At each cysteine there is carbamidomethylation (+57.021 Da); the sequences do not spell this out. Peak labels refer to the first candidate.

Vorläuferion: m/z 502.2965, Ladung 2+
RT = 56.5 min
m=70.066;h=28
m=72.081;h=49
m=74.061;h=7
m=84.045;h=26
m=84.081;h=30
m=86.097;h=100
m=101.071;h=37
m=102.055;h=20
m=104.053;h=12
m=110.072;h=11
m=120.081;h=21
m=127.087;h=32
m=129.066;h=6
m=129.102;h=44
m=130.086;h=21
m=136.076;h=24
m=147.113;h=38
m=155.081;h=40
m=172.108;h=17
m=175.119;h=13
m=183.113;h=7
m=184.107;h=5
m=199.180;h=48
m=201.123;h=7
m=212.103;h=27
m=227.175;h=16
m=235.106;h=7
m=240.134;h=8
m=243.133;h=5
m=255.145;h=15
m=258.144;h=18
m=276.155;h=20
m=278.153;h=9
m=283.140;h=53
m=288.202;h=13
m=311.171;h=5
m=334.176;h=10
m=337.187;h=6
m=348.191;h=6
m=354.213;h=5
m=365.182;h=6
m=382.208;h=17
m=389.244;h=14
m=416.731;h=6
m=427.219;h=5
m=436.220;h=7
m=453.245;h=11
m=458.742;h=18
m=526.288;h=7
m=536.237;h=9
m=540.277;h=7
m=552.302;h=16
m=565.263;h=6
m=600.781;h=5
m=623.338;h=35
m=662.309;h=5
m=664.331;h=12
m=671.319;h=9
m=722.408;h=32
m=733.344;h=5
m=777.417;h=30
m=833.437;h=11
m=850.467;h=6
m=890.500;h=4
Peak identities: y1 +K at 147.113, y2 +M at 278.153, y4 +EE at 536.237, y5 +K at 664.331, y6 +L at 777.417, y7 +I at 890.500, b2 +LI at 227.175, y1-H2O at 129.102, y1-NH3 at 130.086, a2 at 199.180, Imm-E-H2O at 84.045, Imm-K-NH3 at 84.081, Imm-L/I at 86.097, Imm-E at 102.055, Imm-M at 104.053
Top candidate: LILKEEMK (99%)
Molecular formula: C45H82N10O13S
Error: +0.1 ppm
Explained intensity: 37%
Bonds covered: 6 of 7
Protein: Actin-binding LIM protein 3 (Ablim3, Q69ZX8)
Position in protein: 524-531
Organism: Mus musculus
Residues whose order the peaks leave open: none

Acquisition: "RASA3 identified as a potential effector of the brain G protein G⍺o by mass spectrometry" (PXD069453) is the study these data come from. This one is from Mus musculus. Sample details: material: whole brain lysate immunoprecipitate; treatment: anti-Gαo IP, GDP; dose: 100 µM nucleotide; extract: gel plug in-gel tryptic digest. Peptides were produced with trypsin as the protease. Spectra from Q Exactive Plus.